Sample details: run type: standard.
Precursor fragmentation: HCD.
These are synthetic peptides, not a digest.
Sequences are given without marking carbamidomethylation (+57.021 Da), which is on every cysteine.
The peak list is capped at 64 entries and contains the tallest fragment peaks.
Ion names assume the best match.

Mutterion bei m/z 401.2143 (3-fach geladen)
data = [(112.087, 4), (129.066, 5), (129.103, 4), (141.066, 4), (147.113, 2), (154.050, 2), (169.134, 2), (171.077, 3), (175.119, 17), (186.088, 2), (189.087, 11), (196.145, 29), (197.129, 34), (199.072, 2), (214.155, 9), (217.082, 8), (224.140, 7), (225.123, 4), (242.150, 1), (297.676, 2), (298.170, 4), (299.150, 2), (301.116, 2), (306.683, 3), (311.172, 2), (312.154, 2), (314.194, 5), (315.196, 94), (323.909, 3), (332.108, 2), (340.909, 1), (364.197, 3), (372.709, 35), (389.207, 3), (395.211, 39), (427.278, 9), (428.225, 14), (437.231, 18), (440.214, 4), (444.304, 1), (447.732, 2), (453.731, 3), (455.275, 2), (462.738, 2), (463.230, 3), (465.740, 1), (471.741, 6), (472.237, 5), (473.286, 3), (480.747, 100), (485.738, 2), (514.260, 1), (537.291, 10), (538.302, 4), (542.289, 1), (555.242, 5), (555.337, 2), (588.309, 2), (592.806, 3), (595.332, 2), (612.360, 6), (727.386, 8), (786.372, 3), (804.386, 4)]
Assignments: y1 (175.119), y5++ (315.196), y6++ (372.709), y7++ (437.231), y8++ (480.747), y9++ (537.291), b2 (242.150), b7 (786.372), b9++ (514.260), y4-NH3 (555.337), y5-NH3 (612.360), y5-NH3++ (306.683), y6-NH3 (727.386), y6-NH3++ (364.197), y7-H2O++ (428.225), y8-H2O++ (471.741), y8-NH3++ (472.237), b2-H2O (224.140), b2-NH3 (225.123), b3-H2O (311.172), b3-NH3 (312.154), b4-H2O (440.214), b5-H2O (555.242), a2 (214.155), precursor-H2O+++ (395.211), internal-SE-CO (189.087), internal-SE-H2O (199.072), internal-SE (217.082), internal-SED (332.108), internal-GRQL (455.275), imm R-NH3 (112.087)
Assignment: QLSEDGRQLR
Certainty: near certain, 99%
Monoisotopic mass: 1200.6211 Da; Share of listed intensity explained: 74%